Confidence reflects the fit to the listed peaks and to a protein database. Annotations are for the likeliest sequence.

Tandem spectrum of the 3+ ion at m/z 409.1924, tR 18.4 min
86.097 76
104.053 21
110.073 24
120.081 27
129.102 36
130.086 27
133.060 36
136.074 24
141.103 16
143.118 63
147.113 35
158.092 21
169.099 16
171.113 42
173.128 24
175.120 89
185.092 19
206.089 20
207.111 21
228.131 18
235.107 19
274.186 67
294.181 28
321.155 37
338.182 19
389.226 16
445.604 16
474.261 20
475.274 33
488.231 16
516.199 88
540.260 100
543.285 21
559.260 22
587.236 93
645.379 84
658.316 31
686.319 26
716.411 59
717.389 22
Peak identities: 104.053 [imm M], 136.074 [imm Y], 158.092 [y1-NH3], 175.120 [y1], 321.155 [y2-NH3], 338.182 [y2], 516.199 [b4], 540.260 [y4], 587.236 [b5], 658.316 [a6], 686.319 [b6]
Sequences that fit:
1. DRDEAVMAYR (99%)
Formula: C50H80N16O18S
Theoretical neutral mass: 1224.5557 Da
Bond coverage: 5 of 9
From protein: DNA-directed RNA polymerase subunit beta' (rpoC, Q04IK7)
Order not fixed by the main ion series: D1-E4, M7-A8

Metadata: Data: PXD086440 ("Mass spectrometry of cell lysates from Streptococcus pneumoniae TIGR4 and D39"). The study covers Streptococcus pneumoniae TIGR4 and Streptococcus pneumoniae D39. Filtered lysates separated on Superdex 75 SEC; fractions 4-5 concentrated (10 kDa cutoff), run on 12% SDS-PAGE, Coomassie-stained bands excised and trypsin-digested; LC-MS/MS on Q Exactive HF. Recorded for this sample: strain: TIGR4; genotype: wild type; material: cell lysate; extract: size-exclusion fractions 4-5, >10 kDa, SDS-PAGE band. Proteins were digested with trypsin. Instrument used: Q Exactive HF.